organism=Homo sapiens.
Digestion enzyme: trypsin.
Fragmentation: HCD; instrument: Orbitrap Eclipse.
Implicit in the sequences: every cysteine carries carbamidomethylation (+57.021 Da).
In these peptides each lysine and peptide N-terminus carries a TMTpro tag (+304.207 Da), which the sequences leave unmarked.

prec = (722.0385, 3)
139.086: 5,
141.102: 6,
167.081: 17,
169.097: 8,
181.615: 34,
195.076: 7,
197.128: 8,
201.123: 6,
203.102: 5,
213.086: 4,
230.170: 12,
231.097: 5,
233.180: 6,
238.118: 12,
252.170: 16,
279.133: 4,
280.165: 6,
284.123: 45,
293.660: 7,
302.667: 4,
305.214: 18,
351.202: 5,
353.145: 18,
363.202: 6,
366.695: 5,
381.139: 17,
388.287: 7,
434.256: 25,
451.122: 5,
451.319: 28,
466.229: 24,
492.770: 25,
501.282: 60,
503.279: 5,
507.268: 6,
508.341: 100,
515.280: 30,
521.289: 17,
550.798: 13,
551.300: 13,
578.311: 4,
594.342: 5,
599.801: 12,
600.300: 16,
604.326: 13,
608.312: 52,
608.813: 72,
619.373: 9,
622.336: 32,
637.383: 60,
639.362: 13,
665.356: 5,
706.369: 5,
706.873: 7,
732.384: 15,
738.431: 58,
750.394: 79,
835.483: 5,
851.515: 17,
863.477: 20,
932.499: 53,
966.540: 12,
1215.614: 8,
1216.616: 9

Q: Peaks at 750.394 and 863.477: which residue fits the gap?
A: The residue mass of leucine or isoleucine (L/I) is 113.084, which matches the gap of 113.083.

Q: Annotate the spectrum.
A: {"451.32": "y1 +K", "508.34": "y2 +G", "637.38": "y3 +E", "738.43": "y4 +T", "851.52": "y5 +L", "966.54": "y6 +D", "434.26": "b1 +E", "521.29": "b2 +S", "622.34": "b3 +T", "750.39": "b4 +Q", "863.48": "b5 +L", "619.37": "y3-H2O", "503.28": "b2-H2O", "604.33": "b3-H2O", "732.38": "b4-H2O", "932.50": "b6-H3PO4", "1215.61": "b9-H3PO4", "594.34": "a3", "835.48": "a5", "141.10": "int PA-CO", "169.10": "int PA", "203.10": "int TE-CO", "213.09": "int TE-H2O", "231.10": "int TE", "284.12": "int PAD", "451.12": "int S(ph)PAD", "305.21": "intact tag", "1216.62": "b9-H3PO4 isotope"}

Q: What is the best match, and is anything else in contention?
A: ESTQLS(ph)PADLTEGK
Confidence: almost certain, 99%